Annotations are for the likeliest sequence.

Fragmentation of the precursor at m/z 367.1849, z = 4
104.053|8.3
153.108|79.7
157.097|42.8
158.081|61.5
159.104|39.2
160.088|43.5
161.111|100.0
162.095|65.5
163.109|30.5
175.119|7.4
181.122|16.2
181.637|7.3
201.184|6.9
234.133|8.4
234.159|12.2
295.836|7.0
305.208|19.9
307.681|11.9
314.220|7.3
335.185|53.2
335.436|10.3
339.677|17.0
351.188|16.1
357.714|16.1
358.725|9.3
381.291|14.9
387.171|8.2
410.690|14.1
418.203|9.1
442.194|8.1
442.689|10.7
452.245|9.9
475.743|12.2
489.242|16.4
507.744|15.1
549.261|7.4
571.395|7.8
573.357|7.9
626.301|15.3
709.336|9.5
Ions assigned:
104.053 → imm M
175.119 → y1
351.188 → precursor-CH4SO^4+
387.171 → y6^2+
418.203 → y3
442.194 → y7-H2O^2+
442.689 → y7-NH3^2+
452.245 → b1
475.743 → y8-CH4SO^2+
489.242 → y4
507.744 → y8^2+
626.301 → y5
709.336 → y6-CH4SO
Rank 1: (+304.21)-M(+15.99)LQM(+15.99)HANER
ID confidence: 90%
Could also be: none found
PTMs: an iTRAQ 8-plex tag on the N-terminus, oxidation on M1 and oxidation on M4 | Formula: C52[13C]7H100N19[15N]O19S2 | Theoretical neutral mass: 1464.7120 Da | Matched intensity: 17% | Cleavages seen: 6 of 8 | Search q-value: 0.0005 | Taxon: Phaeodactylum tricornutum | Neutral mass: 1464.710 Da

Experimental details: Material from Phaeodactylum tricornutum was analysed. Experimental condition: material: cells. Cleavage enzyme: trypsin. Acquisition instrument: LTQ Orbitrap Velos.